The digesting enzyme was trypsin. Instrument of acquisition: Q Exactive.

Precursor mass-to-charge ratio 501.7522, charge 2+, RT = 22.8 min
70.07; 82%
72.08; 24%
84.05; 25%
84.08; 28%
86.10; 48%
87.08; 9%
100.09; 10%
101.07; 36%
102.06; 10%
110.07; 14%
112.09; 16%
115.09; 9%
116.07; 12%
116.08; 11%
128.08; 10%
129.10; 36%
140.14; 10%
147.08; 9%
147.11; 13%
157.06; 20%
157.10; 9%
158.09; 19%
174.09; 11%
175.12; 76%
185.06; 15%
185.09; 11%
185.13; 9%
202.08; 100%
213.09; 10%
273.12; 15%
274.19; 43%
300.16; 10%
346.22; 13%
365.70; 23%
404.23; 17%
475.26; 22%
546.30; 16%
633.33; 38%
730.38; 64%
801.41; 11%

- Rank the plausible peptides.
  1) SNAPSAAGTAR [99%]

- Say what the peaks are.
  175.12 = y1, 404.23 = y4, 475.26 = y5, 546.30 = y6, 633.33 = y7, 730.38 = y8, 365.70 = y8++, 801.41 = y9, 202.08 = b2, 273.12 = b3, 158.09 = y1-NH3, 185.06 = b2-NH3, 174.09 = a2, 157.10 = internal PS-CO, 185.09 = internal PS, 70.07 = immonium P, 112.09 = immonium R-NH3

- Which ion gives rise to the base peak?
  m/z 202.08: b2, the first 2 residues (SN), charge 1+.

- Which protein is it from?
  Trehalose monomycolate exporter MmpL3 (mmpL3, A0QP27), residues 806 to 816.

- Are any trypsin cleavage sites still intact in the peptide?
  No missed cleavages.

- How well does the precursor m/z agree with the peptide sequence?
  The calculated value is m/z 501.7518, and the resulting error is +0.8 ppm.